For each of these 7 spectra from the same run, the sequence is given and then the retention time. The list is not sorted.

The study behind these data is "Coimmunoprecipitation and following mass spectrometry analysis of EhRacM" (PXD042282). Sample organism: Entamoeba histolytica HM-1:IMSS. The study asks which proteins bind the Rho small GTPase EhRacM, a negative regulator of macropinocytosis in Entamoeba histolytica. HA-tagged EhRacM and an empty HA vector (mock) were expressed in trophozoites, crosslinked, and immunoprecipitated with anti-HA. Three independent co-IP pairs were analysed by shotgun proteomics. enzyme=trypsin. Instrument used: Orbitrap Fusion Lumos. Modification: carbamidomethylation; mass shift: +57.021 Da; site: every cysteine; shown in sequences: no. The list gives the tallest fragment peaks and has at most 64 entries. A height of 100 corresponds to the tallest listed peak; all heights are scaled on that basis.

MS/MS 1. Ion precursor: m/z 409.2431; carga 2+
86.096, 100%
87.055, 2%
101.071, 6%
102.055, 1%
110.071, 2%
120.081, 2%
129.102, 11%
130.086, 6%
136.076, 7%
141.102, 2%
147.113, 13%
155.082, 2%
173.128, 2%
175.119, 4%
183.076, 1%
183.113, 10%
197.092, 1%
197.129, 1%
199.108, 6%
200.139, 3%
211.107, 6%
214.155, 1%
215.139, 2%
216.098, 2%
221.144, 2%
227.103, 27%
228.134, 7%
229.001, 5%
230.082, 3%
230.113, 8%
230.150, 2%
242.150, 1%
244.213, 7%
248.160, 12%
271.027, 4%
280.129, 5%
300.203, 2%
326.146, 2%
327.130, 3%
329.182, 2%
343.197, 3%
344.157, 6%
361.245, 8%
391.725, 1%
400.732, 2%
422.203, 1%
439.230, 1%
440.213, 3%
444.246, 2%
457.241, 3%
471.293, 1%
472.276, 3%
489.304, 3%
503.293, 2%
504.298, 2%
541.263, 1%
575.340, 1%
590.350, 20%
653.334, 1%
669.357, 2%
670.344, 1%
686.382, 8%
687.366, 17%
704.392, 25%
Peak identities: 147.11 (y1 +K), 248.16 (y2 +T), 361.25 (y3 +I), 489.30 (y4 +Q), 590.35 (y5 +T), 704.39 (y6 +N), 228.13 (b2 +LN), 329.18 (b3 +T), 457.24 (b4 +Q), 129.10 (y1-H2O), 130.09 (y1-NH3), 230.15 (y2-H2O), 471.29 (y4-H2O), 472.28 (y4-NH3), 686.38 (y6-H2O), 687.37 (y6-NH3), 211.11 (b2-NH3), 439.23 (b4-H2O), 440.21 (b4-NH3), 200.14 (a2), 400.73 (precursor-NH3^2+), 197.13 (internal-IT-H2O), 214.16 (internal-QI-CO), 215.14 (internal-IT), 216.10 (internal-NT), 230.11 (internal-TQ), 242.15 (internal-QI), 326.15 (internal-NTQ-H2O), 343.20 (internal-TQI), 344.16 (internal-NTQ), 444.25 (internal-TQIT), 86.10 (imm L/I), 87.06 (imm N), 101.07 (imm Q)
Proposed peptide: LNTQITK
Match confidence: 98%
Eluted at 27.9 min

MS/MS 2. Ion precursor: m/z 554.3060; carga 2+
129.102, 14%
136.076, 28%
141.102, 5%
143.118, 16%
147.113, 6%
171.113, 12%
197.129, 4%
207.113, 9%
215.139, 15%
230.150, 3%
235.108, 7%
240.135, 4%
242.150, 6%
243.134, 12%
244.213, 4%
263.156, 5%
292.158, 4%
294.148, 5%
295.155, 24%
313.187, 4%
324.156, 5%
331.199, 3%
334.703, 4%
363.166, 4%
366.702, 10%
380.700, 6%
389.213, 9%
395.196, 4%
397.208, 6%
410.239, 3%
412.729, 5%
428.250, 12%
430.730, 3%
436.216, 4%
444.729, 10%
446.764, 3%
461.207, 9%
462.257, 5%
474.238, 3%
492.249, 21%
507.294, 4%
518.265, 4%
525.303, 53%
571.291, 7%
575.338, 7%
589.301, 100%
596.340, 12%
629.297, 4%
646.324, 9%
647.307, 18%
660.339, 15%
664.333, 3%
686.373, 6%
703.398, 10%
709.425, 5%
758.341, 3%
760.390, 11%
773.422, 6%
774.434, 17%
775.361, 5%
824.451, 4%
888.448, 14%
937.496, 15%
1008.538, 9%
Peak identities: 147.11 (y1 +K), 462.26 (y4 +SVE), 575.34 (y5 +L), 703.40 (y6 +Q), 774.43 (y7 +A), 937.50 (y8 +Y), 1008.54 (y9 +A), 171.11 (b2 +VA), 129.10 (y1-H2O), 686.37 (y6-NH3), 143.12 (a2), 136.08 (imm Y)
Proposed peptide: VAYAQLSVEK
Match confidence: 99%
Probable second peptide in the scan: LEKEM[Oxidation]IQLAPPTM[Oxidation]K, 3+, precursor 554.29. Ions: 243.13 (b2), 294.15 (y2), 395.20 (y3), 492.25 (y4), 589.30 (y5), 647.31 (b5), 660.34 (y6), 760.39 (b6), 773.42 (y7), 888.45 (b7)
Eluted at 45.9 min

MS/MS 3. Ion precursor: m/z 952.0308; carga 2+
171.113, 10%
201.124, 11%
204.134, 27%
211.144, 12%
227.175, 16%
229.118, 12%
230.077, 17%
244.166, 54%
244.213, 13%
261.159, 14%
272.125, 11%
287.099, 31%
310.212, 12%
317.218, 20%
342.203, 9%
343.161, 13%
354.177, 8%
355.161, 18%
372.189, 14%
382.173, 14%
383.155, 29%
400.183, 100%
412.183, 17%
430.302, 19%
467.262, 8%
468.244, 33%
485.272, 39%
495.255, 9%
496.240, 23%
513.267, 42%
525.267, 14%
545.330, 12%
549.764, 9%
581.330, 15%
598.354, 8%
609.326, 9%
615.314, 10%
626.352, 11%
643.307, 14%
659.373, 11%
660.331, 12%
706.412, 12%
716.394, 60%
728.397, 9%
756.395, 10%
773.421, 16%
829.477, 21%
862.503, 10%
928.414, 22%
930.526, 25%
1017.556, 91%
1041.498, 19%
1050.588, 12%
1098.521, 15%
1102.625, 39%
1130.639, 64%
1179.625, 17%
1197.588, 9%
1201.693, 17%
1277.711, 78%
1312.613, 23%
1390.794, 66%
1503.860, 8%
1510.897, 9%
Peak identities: 204.13 (y2 +GK), 317.22 (y3 +L), 430.30 (y4 +L), 545.33 (y5 +D), 659.37 (y6 +N), 716.39 (y7 +G), 829.48 (y8 +I), 930.53 (y9 +T), 1017.56 (y10 +S), 1130.64 (y11 +I), 1277.71 (y12 +F), 1390.79 (y13 +L), 171.11 (b2 +IG), 400.18 (b4 +ND), 513.27 (b5 +I), 626.35 (b6 +L), 773.42 (b7 +F), 382.17 (b4-H2O), 383.16 (b4-NH3), 495.26 (b5-H2O), 496.24 (b5-NH3), 609.33 (b6-NH3), 756.40 (b7-NH3), 372.19 (a4), 485.27 (a5), 598.35 (a6), 201.12 (internal-IS), 227.18 (internal-IL), 229.12 (internal-DI), 230.08 (internal-ND), 261.16 (internal-LF), 287.10 (internal-GND), 342.20 (internal-DIL), 343.16 (internal-NDI)
Proposed peptide: IGNDILFISTIGNDLLGK
Match confidence: 99%
Eluted at 90.2 min

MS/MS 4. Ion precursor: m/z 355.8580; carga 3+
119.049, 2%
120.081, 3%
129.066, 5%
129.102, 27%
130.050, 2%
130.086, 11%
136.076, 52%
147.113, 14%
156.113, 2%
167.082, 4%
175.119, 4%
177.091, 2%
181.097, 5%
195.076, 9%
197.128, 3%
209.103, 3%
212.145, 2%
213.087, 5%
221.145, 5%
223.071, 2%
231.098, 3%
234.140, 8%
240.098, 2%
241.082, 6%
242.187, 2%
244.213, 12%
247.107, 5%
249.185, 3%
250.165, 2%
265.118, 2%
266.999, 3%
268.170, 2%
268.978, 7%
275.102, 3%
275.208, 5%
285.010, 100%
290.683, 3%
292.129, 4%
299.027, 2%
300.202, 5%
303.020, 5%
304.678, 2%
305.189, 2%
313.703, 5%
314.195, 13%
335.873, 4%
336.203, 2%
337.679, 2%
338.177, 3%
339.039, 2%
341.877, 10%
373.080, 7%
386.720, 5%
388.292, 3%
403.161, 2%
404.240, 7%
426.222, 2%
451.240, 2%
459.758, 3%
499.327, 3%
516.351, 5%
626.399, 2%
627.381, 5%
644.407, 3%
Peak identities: 147.11 (y1 +K), 275.21 (y2 +K), 388.29 (y3 +L), 516.35 (y4 +Q), 644.41 (y5 +Q), 404.24 (y6^2+ +Y), 129.10 (y1-H2O), 130.09 (y1-NH3), 499.33 (y4-NH3), 250.17 (y4-NH3^2+), 627.38 (y5-NH3), 314.20 (y5-NH3^2+), 459.76 (y7-H2O^2+), 241.08 (b2-H2O), 231.10 (a2), 136.08 (imm Y)
Proposed peptide: EEYQQLKK
Match confidence: 99%
Eluted at 22.6 min

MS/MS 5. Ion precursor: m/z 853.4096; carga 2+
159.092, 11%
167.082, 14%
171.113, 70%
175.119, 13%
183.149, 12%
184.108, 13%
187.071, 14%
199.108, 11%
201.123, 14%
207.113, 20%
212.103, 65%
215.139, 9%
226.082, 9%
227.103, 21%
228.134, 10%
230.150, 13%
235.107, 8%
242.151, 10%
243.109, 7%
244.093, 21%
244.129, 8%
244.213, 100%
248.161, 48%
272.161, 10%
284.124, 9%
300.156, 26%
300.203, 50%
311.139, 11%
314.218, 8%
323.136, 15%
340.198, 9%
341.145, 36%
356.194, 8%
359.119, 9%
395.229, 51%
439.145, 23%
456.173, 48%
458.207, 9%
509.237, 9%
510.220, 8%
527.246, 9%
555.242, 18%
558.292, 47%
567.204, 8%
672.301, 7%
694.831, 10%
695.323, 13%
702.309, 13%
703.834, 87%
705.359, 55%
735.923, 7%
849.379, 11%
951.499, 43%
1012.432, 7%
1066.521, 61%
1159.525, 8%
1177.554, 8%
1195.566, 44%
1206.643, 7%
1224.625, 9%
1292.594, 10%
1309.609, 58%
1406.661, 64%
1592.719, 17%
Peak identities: 248.16 (y2 +TK), 395.23 (y3 +F), 558.29 (y4 +Y), 705.36 (y5 +F), 951.50 (y7 +VF), 1066.52 (y8 +D), 1195.57 (y9 +E), 1309.61 (y10 +N), 1406.66 (y11 +P), 703.83 (y11^2+), 1592.72 (y13 +GE), 171.11 (b2 +IG), 300.16 (b3 +E), 230.15 (y2-H2O), 1177.55 (y9-H2O), 1292.59 (y10-NH3), 694.83 (y11-H2O^2+), 695.32 (y11-NH3^2+), 272.16 (a3), 184.11 (internal-PN-CO), 187.07 (internal-GE), 199.11 (internal-EP-CO), 212.10 (internal-PN), 226.08 (internal-NE-H2O), 227.10 (internal-EP), 244.09 (internal-NE), 284.12 (internal-GEP), 311.14 (internal-FY), 323.14 (internal-EPN-H2O), 341.15 (internal-EPN), 359.12 (internal-NED), 456.17 (internal-PNED), 458.21 (internal-FFY), 509.24 (internal-DVFF), 555.24 (internal-PNEDV), 702.31 (internal-PNEDVF)
Proposed peptide: IGEPNEDVFFYFTK
Match confidence: 99%
Eluted at 81.2 min

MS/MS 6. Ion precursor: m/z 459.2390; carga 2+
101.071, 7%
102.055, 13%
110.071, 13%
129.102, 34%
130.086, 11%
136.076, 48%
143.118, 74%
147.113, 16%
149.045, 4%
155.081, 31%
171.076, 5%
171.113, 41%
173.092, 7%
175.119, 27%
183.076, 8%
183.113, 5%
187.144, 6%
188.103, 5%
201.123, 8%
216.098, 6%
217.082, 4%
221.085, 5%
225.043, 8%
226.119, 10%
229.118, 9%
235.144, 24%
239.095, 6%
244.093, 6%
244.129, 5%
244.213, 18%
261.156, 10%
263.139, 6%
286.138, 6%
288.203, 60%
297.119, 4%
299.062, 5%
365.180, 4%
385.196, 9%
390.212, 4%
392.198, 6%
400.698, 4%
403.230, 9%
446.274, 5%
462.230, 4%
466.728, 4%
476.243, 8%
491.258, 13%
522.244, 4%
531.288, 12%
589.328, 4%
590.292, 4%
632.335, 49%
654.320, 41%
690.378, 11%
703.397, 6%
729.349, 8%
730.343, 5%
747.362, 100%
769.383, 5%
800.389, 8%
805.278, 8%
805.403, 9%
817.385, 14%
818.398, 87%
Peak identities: 175.12 (y1 +R), 288.20 (y2 +L), 403.23 (y3 +D), 531.29 (y4 +Q), 632.34 (y5 +T), 747.36 (y6 +D), 818.40 (y7 +A), 171.11 (b2 +VA), 286.14 (b3 +D), 729.35 (y6-H2O), 730.34 (y6-NH3), 365.18 (y6-H2O^2+), 800.39 (y7-H2O), 400.70 (y7-H2O^2+), 143.12 (a2), 216.10 (internal-QD-CO), 217.08 (internal-DT), 244.09 (internal-QD), 101.07 (imm Q)
Proposed peptide: VADTQDLR
Match confidence: 99%
Probable second peptide in the scan: LDTLSGGQK, 2+, precursor 459.75. Ions: 147.11 (y1), 229.12 (b2), 476.24 (y5), 589.33 (y6), 690.38 (y7), 805.40 (y8)
Eluted at 26.1 min

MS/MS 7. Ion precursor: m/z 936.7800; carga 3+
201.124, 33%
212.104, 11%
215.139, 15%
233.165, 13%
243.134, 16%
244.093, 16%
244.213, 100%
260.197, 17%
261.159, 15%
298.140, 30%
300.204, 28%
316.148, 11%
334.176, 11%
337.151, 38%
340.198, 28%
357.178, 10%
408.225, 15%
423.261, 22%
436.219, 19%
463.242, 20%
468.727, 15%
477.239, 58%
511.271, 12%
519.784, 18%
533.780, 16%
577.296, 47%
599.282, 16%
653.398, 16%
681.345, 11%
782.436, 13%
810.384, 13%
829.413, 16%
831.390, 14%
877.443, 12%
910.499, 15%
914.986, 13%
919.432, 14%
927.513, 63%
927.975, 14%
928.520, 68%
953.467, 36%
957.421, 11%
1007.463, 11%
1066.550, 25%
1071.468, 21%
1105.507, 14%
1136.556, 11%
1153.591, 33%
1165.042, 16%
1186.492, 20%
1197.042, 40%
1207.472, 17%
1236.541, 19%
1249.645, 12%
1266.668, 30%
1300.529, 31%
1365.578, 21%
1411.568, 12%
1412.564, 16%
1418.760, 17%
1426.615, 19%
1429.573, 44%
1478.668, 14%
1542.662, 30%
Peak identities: 260.20 (y2 +LK), 423.26 (y3 +Y), 681.35 (y5 +EE), 957.42 (y7 +EM[Oxidation]), 1071.47 (y8 +N), 1186.49 (y9 +D), 1300.53 (y10 +N), 1429.57 (y11 +E), 1542.66 (y12 +I), 201.12 (b2 +LS), 653.40 (b6), 782.44 (b7 +E), 910.50 (b8 +Q), 1153.59 (b10 +NE), 577.30 (b10^2+), 1266.67 (b11 +I), 1007.46 (y8-CH4SO), 1236.54 (y10-CH4SO), 1365.58 (y11-CH4SO), 1411.57 (y11-H2O), 1412.56 (y11-NH3), 1478.67 (y12-CH4SO), 1136.56 (b10-NH3), 1249.65 (b11-NH3), 340.20 (internal-PNK), 357.18 (internal-NEI)
Proposed peptide: LSPNKIEQNEIIENDNEM[Oxidation]EEYLK
Match confidence: 99%
Eluted at 57.5 min